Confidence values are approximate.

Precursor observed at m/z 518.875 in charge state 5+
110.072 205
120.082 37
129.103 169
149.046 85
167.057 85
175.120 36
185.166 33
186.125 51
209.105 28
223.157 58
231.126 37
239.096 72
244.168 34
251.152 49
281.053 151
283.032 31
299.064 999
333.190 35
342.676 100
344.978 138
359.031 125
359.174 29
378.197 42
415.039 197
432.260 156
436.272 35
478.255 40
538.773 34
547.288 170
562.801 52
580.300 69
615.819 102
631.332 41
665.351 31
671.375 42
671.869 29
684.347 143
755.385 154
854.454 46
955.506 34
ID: GKHIKATDAMAHVAGFTVAHDVSAR
Reliability: 99%
Alternative assignments: n/a
Monoisotopic mass: 2589.3234 Da; Explained intensity: 43%; Bonds covered: 14 of 24; Precursor neutral mass: 2589.339 Da
Fragment matches: {"110.072": "H immonium", "547.288": "y5", "432.260": "y4", "755.385": "y7", "684.347": "y6", "615.819": "y12++", "342.676": "y6++", "580.300": "y11++", "223.157": "internal HI-CO", "562.801": "b11++", "186.125": "b2", "251.152": "internal HI", "854.454": "y8", "378.197": "y7++", "631.332": "b12++", "478.255": "y9++", "120.082": "F immonium", "175.120": "y1", "436.272": "b4", "333.190": "y3", "955.506": "y9", "665.351": "y13++", "209.105": "internal AH"}

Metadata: The material is from Homo sapiens. Enzyme used for proteolysis: trypsin. Fragmentation technique: HCD.